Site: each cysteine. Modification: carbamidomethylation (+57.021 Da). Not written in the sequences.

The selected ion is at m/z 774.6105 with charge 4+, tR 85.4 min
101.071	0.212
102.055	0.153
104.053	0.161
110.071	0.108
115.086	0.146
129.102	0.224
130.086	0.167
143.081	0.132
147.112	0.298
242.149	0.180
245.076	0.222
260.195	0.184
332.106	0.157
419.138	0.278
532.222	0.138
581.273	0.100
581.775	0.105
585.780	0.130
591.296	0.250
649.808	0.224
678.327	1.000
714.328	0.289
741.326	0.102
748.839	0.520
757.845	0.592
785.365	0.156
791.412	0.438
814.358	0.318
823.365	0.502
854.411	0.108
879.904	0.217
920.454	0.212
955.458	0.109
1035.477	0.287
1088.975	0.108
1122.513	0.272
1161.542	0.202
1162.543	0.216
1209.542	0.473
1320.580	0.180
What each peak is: {"147.112": "y1 +K", "260.195": "y2 +I", "591.296": "y5 +SDE", "678.327": "y6 +S", "791.412": "y7 +I", "920.454": "y8 +E", "1035.477": "y9 +D", "1122.513": "y10 +S", "1209.542": "y11 +S", "741.326": "b6", "854.411": "b7 +L", "955.458": "b8 +T", "585.780": "b10^2 +SQ", "649.808": "b11^2 +Q", "714.328": "b12^2 +E", "757.845": "b13^2 +S", "823.365": "b14^2 +M", "879.904": "b15^2 +I", "129.102": "y1-H2O", "130.086": "y1-NH3", "1320.580": "y12-NH3", "748.839": "b13-H2O^2", "814.358": "b14-H2O^2", "242.149": "int(IQ)", "245.076": "int(DE)", "332.106": "int(SDE)", "419.138": "int(SSDE)", "101.071": "imm Q", "102.055": "imm E", "104.053": "imm M", "110.071": "imm H"}
Candidates:
1) KQEMHSLTSQQESMIQSSDEISSDEIK (confidence 0.99)
Elemental formula: C125H207N35O52S2 | Calculated mass: 3094.4071 Da | Mass error: +1.9 ppm | Share of listed intensity explained: 87% | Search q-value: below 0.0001 | Neutral mass: 3094.413 Da | Residues whose order the peaks leave open: K1-S6, S9-Q10, S23-E25

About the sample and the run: The sample: organism: Arabidopsis thaliana; strain: Col-0; material: purified chloroplasts from rosette leaves; time: about 9 weeks after sowing; medium: potting mix, short day (10 h light); extract: PreOmics iST lysis, S-trap tryptic digest. The peptides come from proteins digested with trypsin. Fragmentation by HCD; spectra measured on Q Exactive HF.